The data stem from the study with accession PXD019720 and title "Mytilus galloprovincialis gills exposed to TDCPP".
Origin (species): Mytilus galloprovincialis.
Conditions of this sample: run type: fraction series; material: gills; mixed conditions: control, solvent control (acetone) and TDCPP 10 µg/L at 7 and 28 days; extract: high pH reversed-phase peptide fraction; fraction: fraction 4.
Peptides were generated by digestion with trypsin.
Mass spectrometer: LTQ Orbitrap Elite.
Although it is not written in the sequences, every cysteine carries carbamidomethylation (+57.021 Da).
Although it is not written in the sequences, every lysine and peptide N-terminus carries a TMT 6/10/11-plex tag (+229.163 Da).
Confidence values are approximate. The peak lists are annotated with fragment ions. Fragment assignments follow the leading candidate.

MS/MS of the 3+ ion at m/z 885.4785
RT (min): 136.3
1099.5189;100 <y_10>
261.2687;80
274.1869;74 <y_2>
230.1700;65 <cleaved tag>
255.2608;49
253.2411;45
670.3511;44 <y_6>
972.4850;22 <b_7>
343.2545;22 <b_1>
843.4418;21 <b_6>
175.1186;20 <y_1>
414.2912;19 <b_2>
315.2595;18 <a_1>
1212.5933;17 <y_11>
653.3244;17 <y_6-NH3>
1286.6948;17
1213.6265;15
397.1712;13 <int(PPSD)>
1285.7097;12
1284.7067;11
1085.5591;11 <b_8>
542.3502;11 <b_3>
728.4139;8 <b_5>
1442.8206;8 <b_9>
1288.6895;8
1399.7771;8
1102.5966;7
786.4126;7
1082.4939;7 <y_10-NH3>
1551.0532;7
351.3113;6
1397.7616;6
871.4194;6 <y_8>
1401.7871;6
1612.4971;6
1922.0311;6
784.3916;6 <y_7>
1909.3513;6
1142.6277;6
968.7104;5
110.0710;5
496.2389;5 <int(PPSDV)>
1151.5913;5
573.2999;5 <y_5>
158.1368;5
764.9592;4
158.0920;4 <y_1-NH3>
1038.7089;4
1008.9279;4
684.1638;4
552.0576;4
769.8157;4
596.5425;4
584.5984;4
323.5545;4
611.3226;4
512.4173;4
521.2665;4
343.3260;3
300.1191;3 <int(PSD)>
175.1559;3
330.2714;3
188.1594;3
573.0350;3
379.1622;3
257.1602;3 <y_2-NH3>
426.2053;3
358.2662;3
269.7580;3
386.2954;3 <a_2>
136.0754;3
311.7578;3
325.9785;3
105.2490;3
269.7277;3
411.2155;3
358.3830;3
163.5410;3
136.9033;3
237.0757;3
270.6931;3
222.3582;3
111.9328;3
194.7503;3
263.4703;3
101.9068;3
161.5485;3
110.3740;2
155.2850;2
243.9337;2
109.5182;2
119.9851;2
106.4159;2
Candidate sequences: {"IAQADDELKLPMSNPPSDVR": "very high"}
Modifications: only the fixed ones
Calculated monoisotopic mass: 2653.4151 Da
Error: -0.5 ppm
Share of listed intensity explained: 54%
Backbone bonds with an ion: 15 of 19
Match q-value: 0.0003
Species: Mytilus galloprovincialis
Order not shown by the fragments: A4-D5, P11-M12, P16-D18